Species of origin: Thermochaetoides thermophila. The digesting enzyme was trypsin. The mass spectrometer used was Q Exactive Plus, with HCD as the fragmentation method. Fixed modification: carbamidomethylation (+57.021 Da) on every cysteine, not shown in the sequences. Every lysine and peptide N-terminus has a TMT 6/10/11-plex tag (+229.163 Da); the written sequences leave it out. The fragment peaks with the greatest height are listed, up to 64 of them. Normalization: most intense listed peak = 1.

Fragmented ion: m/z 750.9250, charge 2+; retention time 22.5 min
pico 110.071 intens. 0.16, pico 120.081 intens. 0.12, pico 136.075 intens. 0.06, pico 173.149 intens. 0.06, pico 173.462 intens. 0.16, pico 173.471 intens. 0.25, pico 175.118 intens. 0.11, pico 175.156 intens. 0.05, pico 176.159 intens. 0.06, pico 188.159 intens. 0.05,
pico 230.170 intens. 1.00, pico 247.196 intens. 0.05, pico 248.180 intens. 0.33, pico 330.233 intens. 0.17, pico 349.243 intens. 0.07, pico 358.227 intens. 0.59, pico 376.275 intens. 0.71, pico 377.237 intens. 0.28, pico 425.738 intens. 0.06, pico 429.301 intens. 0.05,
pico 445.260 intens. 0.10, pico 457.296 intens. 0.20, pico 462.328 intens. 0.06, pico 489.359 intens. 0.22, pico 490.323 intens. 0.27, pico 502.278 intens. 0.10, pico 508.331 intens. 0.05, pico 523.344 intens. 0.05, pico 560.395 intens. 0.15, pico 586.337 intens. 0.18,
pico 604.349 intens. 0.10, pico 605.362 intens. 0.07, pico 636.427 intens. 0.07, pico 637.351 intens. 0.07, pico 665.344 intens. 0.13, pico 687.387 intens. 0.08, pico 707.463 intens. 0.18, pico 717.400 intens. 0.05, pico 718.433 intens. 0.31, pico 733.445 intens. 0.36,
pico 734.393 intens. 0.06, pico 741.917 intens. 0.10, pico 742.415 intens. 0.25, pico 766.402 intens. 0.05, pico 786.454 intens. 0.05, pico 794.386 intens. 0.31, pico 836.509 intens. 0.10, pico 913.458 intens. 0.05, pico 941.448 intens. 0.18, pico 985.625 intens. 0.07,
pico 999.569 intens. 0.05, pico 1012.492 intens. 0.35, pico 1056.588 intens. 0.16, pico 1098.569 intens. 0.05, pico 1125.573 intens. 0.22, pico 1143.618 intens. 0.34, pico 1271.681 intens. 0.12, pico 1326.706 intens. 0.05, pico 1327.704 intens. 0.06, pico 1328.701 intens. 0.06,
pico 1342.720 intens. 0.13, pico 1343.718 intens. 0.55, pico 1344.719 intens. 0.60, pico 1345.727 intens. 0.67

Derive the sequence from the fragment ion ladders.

Precursor m/z = 750.9250, charge = 2+, neutral mass = 1499.835 Da.

Beginning at water plus a proton (19.018), read the y ions from the C-terminus:
y1 376.275: +357.257 = K(+229.16)
y2 489.359: +113.084 = L/I
y3 560.395: +71.036 = A
y4 707.463: +147.068 = F
y5 836.509: +129.046 = E
y6 999.569: +163.060 = Y
y7 1056.588: +57.019 = G
y8 1143.618: +87.030 = S
Beyond the last y ion, up to the whole peptide (MH+): 357.22 = Q with the terminal +229.16

b ions read from the N-terminal end; the starting point is a proton (1.007):
b1 358.227: +357.220 = Q with the terminal +229.16
b2 445.260: +87.033 = S
b3 502.278: +57.018 = G
b4 665.344: +163.066 = Y
b5 794.386: +129.042 = E
b6 941.448: +147.062 = F
b7 1012.492: +71.044 = A
b8 1125.573: +113.081 = L/I
Step from the final b ion to the whole peptide (MH+ - H2O): 357.26 = K(+229.16)

The peptide in the match is QSGYEFAIK, at 1499.839 Da by calculation. These steps cannot tell L from I.

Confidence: near certain, 99%
Interpreted peaks:
| m/z | ion |
|---|---|
| 376.275 | y1+ |
| 489.359 | y2+ |
| 560.395 | y3+ |
| 707.463 | y4+ |
| 836.509 | y5+ |
| 999.569 | y6+ |
| 1056.588 | y7+ |
| 1143.618 | y8+ |
| 358.227 | b1+ |
| 445.260 | b2+ |
| 502.278 | b3+ |
| 665.344 | b4+ |
| 794.386 | b5+ |
| 941.448 | b6+ |
| 1012.492 | b7+ |
| 1125.573 | b8+ |
| 330.233 | a1+ |
| 637.351 | a4+ |
| 913.458 | a6+ |
| 741.917 | parent-H2O++ |
| 742.415 | parent-NH3++ |
| 120.081 | imm. F |
| 136.075 | imm. Y |
| 230.170 | cleaved tag |